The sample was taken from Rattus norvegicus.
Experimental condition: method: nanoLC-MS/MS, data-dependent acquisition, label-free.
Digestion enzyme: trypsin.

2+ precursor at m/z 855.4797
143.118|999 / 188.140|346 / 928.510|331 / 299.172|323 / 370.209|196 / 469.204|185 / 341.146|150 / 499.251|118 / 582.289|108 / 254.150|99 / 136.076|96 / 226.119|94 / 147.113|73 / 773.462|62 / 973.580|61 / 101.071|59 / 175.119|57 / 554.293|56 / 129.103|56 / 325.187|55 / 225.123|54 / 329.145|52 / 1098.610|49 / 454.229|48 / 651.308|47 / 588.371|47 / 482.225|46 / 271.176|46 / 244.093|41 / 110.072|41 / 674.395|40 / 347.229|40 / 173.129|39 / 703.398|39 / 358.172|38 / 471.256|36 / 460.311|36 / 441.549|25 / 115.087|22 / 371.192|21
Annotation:
y(1) +K 147.113
y(3) +SI 347.229
y(4) +I 460.311
y(5) +Q 588.371
y(6) +D 703.398
y(8) +PQ 928.510
y(10) +GI 1098.610
b(2) +(+57.02)-LQ 299.172
b(3) +A 370.209
b(4) +E 499.251
y(1)-H2O 129.103
b(4)-NH3 482.225
a(1) 143.118
a(2) 271.176
a(4) 471.256
internal PQ 226.119
internal QD 244.093
internal QAE 329.145
internal PQD 341.146
internal AELG 371.192
internal IPQD 454.229
internal PQDQ 469.204
internal PQDQI 582.289
Q immonium 101.071
Call: (+57.02)-LQAELGIPQDQISIK (moderate, 75%)